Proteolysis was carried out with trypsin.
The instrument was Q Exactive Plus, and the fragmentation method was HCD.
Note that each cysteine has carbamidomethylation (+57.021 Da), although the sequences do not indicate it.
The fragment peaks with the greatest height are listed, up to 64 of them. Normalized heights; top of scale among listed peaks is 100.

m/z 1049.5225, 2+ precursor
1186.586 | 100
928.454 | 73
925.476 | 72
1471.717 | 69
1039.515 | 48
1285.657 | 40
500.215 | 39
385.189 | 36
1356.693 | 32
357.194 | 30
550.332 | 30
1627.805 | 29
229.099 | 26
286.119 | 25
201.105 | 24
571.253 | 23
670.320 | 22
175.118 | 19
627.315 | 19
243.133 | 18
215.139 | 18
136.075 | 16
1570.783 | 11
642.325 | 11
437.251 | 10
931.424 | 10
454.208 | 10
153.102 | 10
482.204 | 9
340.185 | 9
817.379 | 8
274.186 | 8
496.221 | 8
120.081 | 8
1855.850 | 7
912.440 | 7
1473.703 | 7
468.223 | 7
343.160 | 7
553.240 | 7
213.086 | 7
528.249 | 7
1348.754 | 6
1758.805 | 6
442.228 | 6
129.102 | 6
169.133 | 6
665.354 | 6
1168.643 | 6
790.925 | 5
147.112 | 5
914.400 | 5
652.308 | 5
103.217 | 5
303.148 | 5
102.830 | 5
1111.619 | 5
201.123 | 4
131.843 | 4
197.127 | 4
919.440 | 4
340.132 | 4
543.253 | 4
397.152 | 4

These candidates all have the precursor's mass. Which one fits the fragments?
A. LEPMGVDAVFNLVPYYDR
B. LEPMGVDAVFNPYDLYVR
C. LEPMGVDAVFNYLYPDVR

B
The b and y ion matches total 15 for A, 19 for B and 16 for C.

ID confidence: high, 99%
Assignments: 120.08 = immonium F; 136.08 = immonium Y; 175.12 = y1; 201.11 = int. PM-28; 215.14 = a2; 229.10 = int. PM; 243.13 = b2; 274.19 = y2; 286.12 = int. PMG; 340.19 = b3; 343.16 = int. GVDA; 385.19 = int. PMGV; 437.25 = y3; 500.22 = int. PMGVD; 528.25 = b5; 550.33 = y4; 571.25 = int. PMGVDA; 627.32 = b6; 665.35 = y5; 912.44 = b9; 919.44 = y16-18^2+; 925.48 = y7; 928.45 = y16^2+; 1039.52 = y8; 1186.59 = y9; 1285.66 = y10; 1356.69 = y11; 1471.72 = y12; 1570.78 = y13; 1627.81 = y14